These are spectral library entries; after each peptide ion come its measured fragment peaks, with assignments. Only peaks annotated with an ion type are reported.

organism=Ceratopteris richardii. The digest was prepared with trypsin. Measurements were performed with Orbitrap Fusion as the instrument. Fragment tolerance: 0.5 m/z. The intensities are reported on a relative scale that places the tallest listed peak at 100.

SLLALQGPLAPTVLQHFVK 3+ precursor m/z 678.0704
767.91 <100> "y14^2"
703.67 <63> "y13^2"
860.03 <51> "y16^2"
824.46 <49> "y15^2"
916.66 <24> "y17^2"
626.23 <22> "b6"
385.19 <19> "b4"
641.15 <16> "y5-NH3"
498.12 <15> "b5"
314.15 <10> "b3"
393.10 <9> "y3"
627.29 <5> "b6 13C"
201.13 <5> "b2"
Confidence: very strong, 99%

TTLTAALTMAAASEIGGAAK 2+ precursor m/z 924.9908
645.34 <100> "y7"
874.47 <98> "y10"
732.29 <95> "y8"
886.60 <74> "b9-H2O"
1186.64 <71> "b13-H2O"
1046.58 <56> "b11"
803.56 <46> "y9"
1177.50 <39> "y13"
1047.67 <30> "b11 13C"
646.20 <29> "y7 13C"
773.44 <27> "b8"
1560.86 <20> "b17"
403.14 <20> "y5"
957.48 <16> "b10-H2O"
1117.52 <16> "b12"
654.46 <16> "b7-H2O"
1684.79 <16> "b19-H2O"
Confidence: very strong, 99%